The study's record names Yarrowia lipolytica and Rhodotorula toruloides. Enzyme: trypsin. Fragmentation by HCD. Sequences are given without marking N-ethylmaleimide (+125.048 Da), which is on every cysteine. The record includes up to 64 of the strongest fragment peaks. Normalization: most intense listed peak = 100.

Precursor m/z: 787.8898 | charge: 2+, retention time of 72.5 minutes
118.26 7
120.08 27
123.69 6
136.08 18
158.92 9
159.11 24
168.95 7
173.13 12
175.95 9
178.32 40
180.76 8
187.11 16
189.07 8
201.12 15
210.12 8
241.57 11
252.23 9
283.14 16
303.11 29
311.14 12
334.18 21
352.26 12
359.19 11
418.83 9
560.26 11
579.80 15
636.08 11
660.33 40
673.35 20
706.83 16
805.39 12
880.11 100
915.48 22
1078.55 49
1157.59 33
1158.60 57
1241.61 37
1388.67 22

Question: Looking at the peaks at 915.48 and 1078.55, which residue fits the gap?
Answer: The gap equals 163.07 and corresponds to tyrosine (Y), which has a residue mass of 163.06.

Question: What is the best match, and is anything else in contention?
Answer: SVFYYEILNSPDK
Confidence in the match: 0.99
Runners-up: none found

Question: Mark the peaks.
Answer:
120.08  imm(F)
136.08  imm(Y)
159.11  a2
187.11  b2
334.18  b3
359.19  y3
560.26  y5
673.35  y6
915.48  y8
1078.55  y9
1241.61  y10
1388.67  y11

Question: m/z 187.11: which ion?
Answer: The ion b2 accounts for m/z 187.11: the first 2 residues (SV), charge 1+.

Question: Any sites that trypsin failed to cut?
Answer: None present.

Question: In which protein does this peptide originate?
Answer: 14-3-3 domain-containing protein (AAT19DRAFT_16068, A0A2T0A5M7, Rhodotorula toruloides), residues 206 to 218; the same sequence is also encoded elsewhere (other genes: 3).